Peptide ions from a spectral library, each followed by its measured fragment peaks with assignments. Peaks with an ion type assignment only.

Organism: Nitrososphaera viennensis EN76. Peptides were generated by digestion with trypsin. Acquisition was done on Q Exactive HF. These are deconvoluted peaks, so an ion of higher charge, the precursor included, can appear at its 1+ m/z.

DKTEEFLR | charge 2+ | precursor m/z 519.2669
1037.524 | 16 parent+; 922.499 | 13 y(7)+; 794.403 | 100 y(6)+; 776.392 | 13 y(6)-H2O+;
693.356 | 39 y(5)+; 564.313 | 18 y(4)+; 435.270 | 10 y(3)+; 345.176 | 5 b(3)+;
244.129 | 18 b(2)+; 227.103 | 4 b(2)-NH3+; 226.118 | 29 b(2)-H2O+; 175.119 | 12 y(1)+;
86.097 | 12 imm L/I; 84.081 | 20 imm K-NH3
Reliability: secure

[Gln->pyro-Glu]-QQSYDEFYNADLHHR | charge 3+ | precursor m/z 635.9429
1666.722 | 19 y(13)+; 1579.694 | 10 y(12)+; 1416.627 | 70 y(11)+; 1398.608 | 15 y(11)-H2O+;
1301.601 | 31 y(10)+; 1283.592 | 18 y(10)-H2O+; 1172.559 | 53 y(9)+; 1025.491 | 94 y(8)+;
862.427 | 100 y(7)+; 845.400 | 5 y(7)-NH3+; 825.358 | 6 y(13)-NH3++; 748.383 | 56 y(6)+;
677.347 | 42 y(5)+; 562.320 | 45 y(4)+; 555.209 | 5 int(YDEF); 495.170 | 5 int(SYDE);
472.183 | 5 b(4)-H2O+; 449.236 | 32 y(3)+; 423.206 | 4 y(7)-NH3++; 408.140 | 9 int(YDE);
392.144 | 16 int(DEF); 366.130 | 20 int(SYD); 327.129 | 36 b(3)+; 312.178 | 40 y(2)+;
310.103 | 12 b(3)-NH3+; 309.119 | 21 b(3)-H2O+; 279.097 | 15 int(YD); 278.113 | 6 int(YN);
277.118 | 5 int(EF); 251.102 | 15 int(SY); 249.123 | 5 int(EF-CO); 245.077 | 42 int(DE);
240.098 | 62 b(2)+; 223.107 | 46 int(SY-CO); 223.071 | 9 b(2)-NH3+; 222.087 | 7 b(2)-H2O+;
217.082 | 9 int(DE-CO); 212.103 | 22 a(2)+; 175.119 | 33 y(1)+; 158.092 | 5 y(1)-NH3+;
136.076 | 87 imm Y
Reliability: secure

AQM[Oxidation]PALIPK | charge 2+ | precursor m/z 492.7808
785.457 | 24 y(7)+; 721.461 | 28 y(7)-CH4SO+; 677.399 | 12 b(7)-CH4SO+; 638.423 | 68 y(6)+;
429.216 | 22 int(M[Oxidation]PAL); 427.162 | 6 b(4)-NH3+; 395.265 | 31 int(PALI); 393.232 | 7 y(7)++;
357.249 | 12 y(3)+; 347.138 | 21 b(3)+; 316.133 | 5 int(M[Oxidation]PA); 283.139 | 9 b(3)-CH4SO+;
282.181 | 46 int(PAL); 244.166 | 100 y(2)+; 226.155 | 14 y(2)-H2O+; 200.103 | 84 b(2)+;
183.076 | 32 b(2)-NH3+; 172.108 | 7 a(2)+; 147.113 | 18 y(1)+; 130.086 | 6 y(1)-NH3+;
129.102 | 28 y(1)-H2O+; 101.071 | 5 imm Q; 86.097 | 41 imm L/I; 84.081 | 19 imm K-NH3;
70.066 | 26 imm P
Reliability: secure

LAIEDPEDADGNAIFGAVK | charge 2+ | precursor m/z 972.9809
1518.708 | 20 y(15)+; 1403.678 | 100 y(14)+; 1177.581 | 18 y(12)+; 1062.556 | 7 y(11)+;
991.521 | 13 y(10)+; 876.491 | 19 y(9)+; 705.428 | 6 y(7)+; 542.283 | 11 b(5)+;
521.308 | 13 y(5)+; 429.198 | 10 int(AIED); 358.161 | 31 int(IED); 342.131 | 11 int(EDP);
298.212 | 5 b(3)+; 243.134 | 9 int(IE); 227.103 | 6 int(PE); 185.129 | 26 b(2)+;
157.133 | 9 a(2)+
Reliability: secure

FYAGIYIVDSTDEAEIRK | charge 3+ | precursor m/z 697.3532
1779.905 | 25 y(16)+; 1538.771 | 29 y(13)+; 1375.699 | 41 y(12)+; 1262.621 | 100 y(11)+;
1244.603 | 3 y(11)-H2O+; 1163.553 | 72 y(10)+; 1048.526 | 36 y(9)+; 961.488 | 13 y(8)+;
860.444 | 12 y(7)+; 854.934 | 6 y(15)++; 745.420 | 18 y(6)+; 616.372 | 11 y(5)+;
582.279 | 3 y(10)++; 545.339 | 7 y(4)+; 524.766 | 5 y(9)++; 447.261 | 5 int(GIYI);
439.199 | 5 b(4)+; 416.297 | 7 y(3)+; 405.213 | 16 int(YAGI); 382.176 | 7 b(3)+;
334.176 | 16 int(GIY); 311.139 | 29 b(2)+; 303.214 | 5 y(2)+; 292.129 | 9 int(YAG);
283.144 | 91 a(2)+; 277.155 | 21 int(IY); 249.160 | 24 int(IY-CO); 242.150 | 18 int(AGI);
171.113 | 3 int(GI)
Reliability: secure